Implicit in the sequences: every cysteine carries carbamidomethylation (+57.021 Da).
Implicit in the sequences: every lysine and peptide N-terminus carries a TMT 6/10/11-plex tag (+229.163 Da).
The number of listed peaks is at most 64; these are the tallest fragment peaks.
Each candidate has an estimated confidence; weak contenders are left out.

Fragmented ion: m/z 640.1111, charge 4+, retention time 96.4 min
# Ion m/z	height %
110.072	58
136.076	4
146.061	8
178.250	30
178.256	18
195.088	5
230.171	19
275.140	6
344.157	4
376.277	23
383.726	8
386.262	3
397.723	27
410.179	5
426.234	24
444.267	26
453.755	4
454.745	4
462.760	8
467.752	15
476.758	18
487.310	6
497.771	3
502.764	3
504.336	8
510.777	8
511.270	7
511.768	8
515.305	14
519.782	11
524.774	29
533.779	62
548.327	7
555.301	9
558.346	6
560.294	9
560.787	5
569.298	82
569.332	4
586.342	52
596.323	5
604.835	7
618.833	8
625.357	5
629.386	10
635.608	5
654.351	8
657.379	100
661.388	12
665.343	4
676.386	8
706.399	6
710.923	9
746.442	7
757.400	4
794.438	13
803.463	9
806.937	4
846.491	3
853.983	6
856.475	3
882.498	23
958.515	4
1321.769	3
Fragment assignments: -
Top hit: unassigned
Precursor neutral mass: 2556.415 Da

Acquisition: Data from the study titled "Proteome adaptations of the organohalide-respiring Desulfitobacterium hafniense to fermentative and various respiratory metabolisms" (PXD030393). Sample from Desulfitobacterium hafniense DCB-2. Sample details: strain: DCB-2; material: cells; extract: OFF-Gel peptide fraction; fraction: 04. Proteins were cut into peptides with trypsin. Tandem mass spectra were obtained on Orbitrap Fusion Lumos by means of HCD fragmentation.